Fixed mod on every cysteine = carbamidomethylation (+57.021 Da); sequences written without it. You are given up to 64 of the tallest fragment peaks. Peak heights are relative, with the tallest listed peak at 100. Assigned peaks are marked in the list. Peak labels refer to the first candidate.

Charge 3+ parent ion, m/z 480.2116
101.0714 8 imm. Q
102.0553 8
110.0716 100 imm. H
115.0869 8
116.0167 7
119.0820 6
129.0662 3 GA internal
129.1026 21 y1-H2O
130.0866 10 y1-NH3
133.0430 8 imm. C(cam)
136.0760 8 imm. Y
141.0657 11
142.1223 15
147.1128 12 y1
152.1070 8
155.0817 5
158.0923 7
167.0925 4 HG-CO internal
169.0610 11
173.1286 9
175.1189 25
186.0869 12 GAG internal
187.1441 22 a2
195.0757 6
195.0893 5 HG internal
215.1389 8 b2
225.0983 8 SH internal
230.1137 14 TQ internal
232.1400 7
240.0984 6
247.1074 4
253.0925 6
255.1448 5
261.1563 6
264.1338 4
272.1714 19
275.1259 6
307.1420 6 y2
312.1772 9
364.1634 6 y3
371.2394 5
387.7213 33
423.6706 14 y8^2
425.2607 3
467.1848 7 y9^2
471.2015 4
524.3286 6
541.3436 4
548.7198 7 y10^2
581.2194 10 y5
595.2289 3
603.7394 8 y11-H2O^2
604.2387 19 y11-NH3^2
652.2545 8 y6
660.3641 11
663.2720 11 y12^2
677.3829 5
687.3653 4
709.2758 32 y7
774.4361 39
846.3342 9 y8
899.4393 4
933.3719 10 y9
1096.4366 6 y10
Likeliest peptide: LTQYSHGAGCGCK
Match confidence: very strong
Could also be: n/a
Chemical formula: C58H91N19O20S2; Monoisotopic mass: 1437.6129 Da; Precursor error: +0.0 ppm; Bonds covered: 11 of 12; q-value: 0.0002; Residues the ladder does not order: G9-C10

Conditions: Enzyme used for proteolysis: trypsin. The spectra come from Q Exactive HF, and fragmentation was by HCD.